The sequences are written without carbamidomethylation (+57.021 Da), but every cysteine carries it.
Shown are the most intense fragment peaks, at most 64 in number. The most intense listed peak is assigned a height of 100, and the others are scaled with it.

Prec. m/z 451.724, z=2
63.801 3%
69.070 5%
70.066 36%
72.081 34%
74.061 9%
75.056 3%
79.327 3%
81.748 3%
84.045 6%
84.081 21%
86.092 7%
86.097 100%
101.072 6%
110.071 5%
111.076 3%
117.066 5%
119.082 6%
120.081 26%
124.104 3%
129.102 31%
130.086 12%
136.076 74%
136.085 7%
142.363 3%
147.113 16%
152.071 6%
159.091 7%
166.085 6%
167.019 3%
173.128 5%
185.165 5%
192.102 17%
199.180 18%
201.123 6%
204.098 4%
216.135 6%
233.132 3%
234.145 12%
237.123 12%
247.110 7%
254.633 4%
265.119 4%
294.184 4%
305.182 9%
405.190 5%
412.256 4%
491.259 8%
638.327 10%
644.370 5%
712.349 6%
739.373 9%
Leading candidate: YTFWASK
How sure: almost certain
Also possible: none found
Mods: none; Chemical formula: C45H59N9O11; Calculated monoisotopic mass: 901.4334 Da; Intensity explained: 45%; Protein match: Rubredoxin (HMP0721_2223, E6MJN8); Protein positions: 27-33; Species: Pseudoramibacter alactolyticus; Measured neutral mass: 901.433 Da; Order not fixed by the main ion series: none
Peak assignments: imm. T = 74.061, imm. K-NH3 = 84.081, imm. F = 120.081, y1-H2O = 129.102, y1-NH3 = 130.086, imm. Y = 136.076, y1 = 147.113, imm. W = 159.091, y2-H2O = 216.135, y2 = 234.145, a2 = 237.123, b2-H2O = 247.110, b2 = 265.119, y3 = 305.182, FWA internal = 405.190, y4 = 491.259, y5 = 638.327, y6 = 739.373

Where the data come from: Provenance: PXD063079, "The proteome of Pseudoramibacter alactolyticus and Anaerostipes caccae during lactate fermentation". Species in the dataset: Anaerostipes caccae and Pseudoramibacter alactolyticus. The sample: material: cells; time: mid-exponential phase. Proteolysis was carried out with trypsin. MS2 spectra: HCD, acquired on Q Exactive.